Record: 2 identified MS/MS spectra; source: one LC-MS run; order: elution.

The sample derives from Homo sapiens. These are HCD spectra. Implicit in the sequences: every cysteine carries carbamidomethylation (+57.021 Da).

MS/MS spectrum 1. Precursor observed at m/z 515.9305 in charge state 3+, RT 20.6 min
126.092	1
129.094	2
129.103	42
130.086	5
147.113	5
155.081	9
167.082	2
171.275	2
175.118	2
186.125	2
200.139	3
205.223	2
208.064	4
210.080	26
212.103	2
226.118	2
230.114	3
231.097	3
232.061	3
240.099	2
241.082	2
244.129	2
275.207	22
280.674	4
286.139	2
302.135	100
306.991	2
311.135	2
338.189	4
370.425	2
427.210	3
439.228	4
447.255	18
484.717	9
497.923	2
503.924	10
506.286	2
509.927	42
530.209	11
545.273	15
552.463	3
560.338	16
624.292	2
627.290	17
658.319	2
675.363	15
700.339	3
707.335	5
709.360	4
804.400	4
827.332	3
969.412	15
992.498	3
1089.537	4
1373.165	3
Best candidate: QEAKPSTEDLGDKK
P(correct): 99%
Other possibilities: none in contention
Share of listed intensity explained: 60%
Ion assignments:
  129.103 y1-H2O
  130.086 y1-NH3
  147.113 y1
  200.139 internal AK
  230.114 a2
  231.097 internal TE
  240.099 b2-H2O
  241.082 b2-NH3
  244.129 internal DK
  275.207 y2
  280.674 y5^2
  286.139 internal PST
  311.135 b3-H2O
  338.189 y6^2
  427.210 b8-H2O^2
  439.228 b4-H2O
  447.255 y4
  484.717 b9-H2O^2
  509.927 parent-H2O^3
  530.209 internal PSTED
  545.273 y10^2
  560.338 y5
  624.292 b6-NH3
  627.290 b12-H2O^2
  675.363 y6
  700.339 b13^2
  709.360 y13^2
  804.400 y7
  969.412 b9-NH3
  992.498 y9
  1089.537 y10

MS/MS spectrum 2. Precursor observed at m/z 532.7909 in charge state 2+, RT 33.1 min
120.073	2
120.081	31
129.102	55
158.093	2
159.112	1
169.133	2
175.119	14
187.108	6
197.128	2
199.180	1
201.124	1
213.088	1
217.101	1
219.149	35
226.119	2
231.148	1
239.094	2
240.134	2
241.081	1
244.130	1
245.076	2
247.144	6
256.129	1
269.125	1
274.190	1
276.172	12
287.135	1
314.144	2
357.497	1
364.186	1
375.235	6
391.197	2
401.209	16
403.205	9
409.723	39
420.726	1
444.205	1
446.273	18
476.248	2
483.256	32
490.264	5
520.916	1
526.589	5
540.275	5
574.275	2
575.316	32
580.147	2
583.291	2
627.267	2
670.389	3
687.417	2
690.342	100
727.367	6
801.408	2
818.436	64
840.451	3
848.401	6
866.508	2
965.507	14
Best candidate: VFKDEATVR
P(correct): 99%
Other possibilities: none in contention
Share of listed intensity explained: 75%
Ion assignments:
  120.081 immonium F
  158.093 y1-NH3
  175.119 y1
  201.124 internal TV
  219.149 a2
  244.130 internal KD
  245.076 internal DE
  247.144 b2
  274.190 y2
  276.172 internal FK
  375.235 b3
  391.197 internal FKD
  401.209 y7-NH3^2
  409.723 y7^2
  446.273 y4
  483.256 y8^2
  490.264 b4
  575.316 y5
  690.342 b6
  801.408 y7-NH3
  818.436 y7
  965.507 y8